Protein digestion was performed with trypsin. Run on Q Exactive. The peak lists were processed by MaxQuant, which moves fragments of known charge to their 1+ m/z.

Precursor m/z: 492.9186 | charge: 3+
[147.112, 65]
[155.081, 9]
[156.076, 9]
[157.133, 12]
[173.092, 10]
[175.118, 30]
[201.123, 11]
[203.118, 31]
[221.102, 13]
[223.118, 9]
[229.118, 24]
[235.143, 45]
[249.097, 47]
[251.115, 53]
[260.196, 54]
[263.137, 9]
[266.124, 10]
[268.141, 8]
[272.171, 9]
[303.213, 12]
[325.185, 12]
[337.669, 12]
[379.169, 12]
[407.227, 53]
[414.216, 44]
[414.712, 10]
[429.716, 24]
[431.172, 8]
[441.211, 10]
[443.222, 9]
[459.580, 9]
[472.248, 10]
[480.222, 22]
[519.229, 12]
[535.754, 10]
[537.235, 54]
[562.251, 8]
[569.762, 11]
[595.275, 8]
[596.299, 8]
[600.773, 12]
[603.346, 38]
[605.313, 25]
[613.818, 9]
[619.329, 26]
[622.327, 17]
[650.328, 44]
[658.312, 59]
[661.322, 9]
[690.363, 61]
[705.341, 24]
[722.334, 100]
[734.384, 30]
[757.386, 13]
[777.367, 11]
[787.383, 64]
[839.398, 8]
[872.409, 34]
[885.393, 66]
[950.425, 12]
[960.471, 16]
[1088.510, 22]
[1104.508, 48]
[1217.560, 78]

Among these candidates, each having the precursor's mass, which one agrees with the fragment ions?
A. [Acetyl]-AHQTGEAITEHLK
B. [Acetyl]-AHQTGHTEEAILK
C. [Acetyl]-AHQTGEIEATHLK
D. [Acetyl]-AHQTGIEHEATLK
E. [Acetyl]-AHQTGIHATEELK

Answer: E

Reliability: secure, 99%
Fragment matches:
147.112: y1
155.081: internal AT-H2O
173.092: internal AT
223.118: a2
251.115: b2
260.196: y2
266.124: internal HQ
379.169: b3
414.216: y7²⁺
429.716: b8²⁺
480.222: b4
519.229: b5-H2O
535.754: b10-H2O²⁺
537.235: b5
600.773: b11-NH3²⁺
605.313: y11-NH3²⁺
613.818: y11²⁺
619.329: y5
622.327: a6
650.328: b6
690.363: y6
787.383: b7
1088.510: b10
1217.560: b11